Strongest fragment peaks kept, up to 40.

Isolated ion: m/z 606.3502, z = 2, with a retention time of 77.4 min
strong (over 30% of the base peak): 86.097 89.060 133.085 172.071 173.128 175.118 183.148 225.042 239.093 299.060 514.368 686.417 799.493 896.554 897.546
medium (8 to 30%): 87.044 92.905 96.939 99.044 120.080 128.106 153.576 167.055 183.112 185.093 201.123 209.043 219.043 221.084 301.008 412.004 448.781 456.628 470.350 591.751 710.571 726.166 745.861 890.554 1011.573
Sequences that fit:
* VTDPIGDLLIR | 0.99
PTMs: none; Molecular formula: C54H94N14O17; Calculated monoisotopic mass: 1210.6921 Da; Precursor error: -5.2 ppm; Cleavages seen: 6 of 10; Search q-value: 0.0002; Taxon: Nitrospira moscoviensis; Measured neutral mass: 1210.686 Da
Fragment matches:
- y1+, 175.118
- y4+, 514.368
- y6+, 686.417
- y7+, 799.493
- y8+, 896.554
- y8++, 448.781
- y9+, 1011.573
- b2+, 201.123
- b2-H2O+, 183.112
- a2+, 173.128
- L/I immonium, 86.097

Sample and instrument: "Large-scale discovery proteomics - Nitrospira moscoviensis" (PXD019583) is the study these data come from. Organism(s): Nitrospira moscoviensis. The sample: run type: fraction series; strain: M-1; genome: NZ_CP011801.1; material: cells; medium: NOB mineral salts medium with nitrite; setting: membrane bioreactor, steady state; extract: soluble protein fraction, high pH reversed-phase fractionated; fraction: high pH fraction 5. Enzyme: trypsin. The peptides were measured on Q Exactive.